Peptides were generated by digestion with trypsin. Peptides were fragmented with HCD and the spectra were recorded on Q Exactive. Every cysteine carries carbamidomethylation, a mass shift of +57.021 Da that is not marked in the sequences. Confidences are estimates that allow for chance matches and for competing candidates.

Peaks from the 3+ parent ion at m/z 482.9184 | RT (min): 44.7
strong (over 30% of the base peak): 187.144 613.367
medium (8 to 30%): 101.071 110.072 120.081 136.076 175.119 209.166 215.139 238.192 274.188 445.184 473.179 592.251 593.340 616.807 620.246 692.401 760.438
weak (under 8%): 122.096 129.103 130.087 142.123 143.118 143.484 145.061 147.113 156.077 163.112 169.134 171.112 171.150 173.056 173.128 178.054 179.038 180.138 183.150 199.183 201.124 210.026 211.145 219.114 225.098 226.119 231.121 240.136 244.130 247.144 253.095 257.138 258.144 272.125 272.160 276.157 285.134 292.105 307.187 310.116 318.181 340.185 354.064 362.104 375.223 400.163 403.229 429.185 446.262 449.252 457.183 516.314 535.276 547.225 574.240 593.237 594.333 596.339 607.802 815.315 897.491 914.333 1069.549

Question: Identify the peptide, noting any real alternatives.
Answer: TIYGDHFPIEVR
Confidence in the match: very high

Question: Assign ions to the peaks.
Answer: y1 +R 175.119; y2 +V 274.188; y3 +E 403.229; y4 +I 516.314; y5 +P 613.367; y5(2+) 307.187; y6 +F 760.438; y7 +H 897.491; y7(2+) 449.252; y9 +GD 1069.549; y9(2+) 535.276; y10(2+) +Y 616.807; b2 +TI 215.139; y5-17 596.339; y10-18(2+) 607.802; a2 187.144; PI-28 internal 183.150; PI internal 211.145; DH-28 internal 225.098; DH internal 253.095; HF-28 internal 257.138; HF internal 285.134; GDH internal 310.116; PIE internal 340.185; DHF internal 400.163; GDHF internal 457.183; YGDH internal 473.179; imm. H 110.072; imm. F 120.081; imm. Y 136.076
Probably mixed in: DGVVFAVEK [z=2] - y1 147.113; b2 173.056; b3 272.125; y2 276.157; y3 375.223; y4 446.262; y6 692.401